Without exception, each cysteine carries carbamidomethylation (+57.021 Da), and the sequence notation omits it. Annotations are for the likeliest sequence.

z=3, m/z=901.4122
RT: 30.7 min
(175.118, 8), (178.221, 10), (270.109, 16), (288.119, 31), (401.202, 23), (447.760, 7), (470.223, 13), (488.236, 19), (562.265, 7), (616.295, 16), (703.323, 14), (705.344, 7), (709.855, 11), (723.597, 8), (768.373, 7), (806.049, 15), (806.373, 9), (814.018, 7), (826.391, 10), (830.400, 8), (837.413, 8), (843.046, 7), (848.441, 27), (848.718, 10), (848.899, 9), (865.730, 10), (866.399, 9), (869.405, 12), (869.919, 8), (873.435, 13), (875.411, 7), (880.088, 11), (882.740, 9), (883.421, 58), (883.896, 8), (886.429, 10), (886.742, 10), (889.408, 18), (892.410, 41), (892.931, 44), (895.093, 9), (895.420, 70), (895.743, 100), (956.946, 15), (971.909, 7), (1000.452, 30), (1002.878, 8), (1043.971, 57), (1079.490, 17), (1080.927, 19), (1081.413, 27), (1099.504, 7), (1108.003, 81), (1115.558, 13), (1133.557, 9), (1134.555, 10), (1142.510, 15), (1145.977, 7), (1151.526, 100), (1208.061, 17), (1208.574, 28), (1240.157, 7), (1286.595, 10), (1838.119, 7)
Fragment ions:
* 270.11 = b3-H2O
* 288.12 = b3
* 401.20 = b4
* 470.22 = b5-H2O
* 488.24 = b5
* 616.30 = b7
* 703.32 = b8
* 768.37 = y13++
* 848.72 = y23+++
* 883.42 = y15++
* 895.42 = precursor-H2O+++
* 895.74 = precursor-NH3+++
* 956.95 = y16++
* 1000.45 = y17++
* 1043.97 = y18++
* 1079.49 = y19++
* 1099.50 = y20-NH3++
* 1108.00 = y20++
* 1142.51 = y21-H2O++
* 1151.53 = y21++
* 1208.06 = y22++
Leading candidate: GTELSGASSFDDTNEKFYDSHPVAK - very likely
Modifications: none
Error: +0.1 ppm
Bond coverage: 10 of 24
Observed mass: 2701.215 Da
Residues the ladder does not order: G1-T2, T13-K25

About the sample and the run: Sample conditions: run type: standard. Acquired with HCD fragmentation. Origin: chemical peptide synthesis.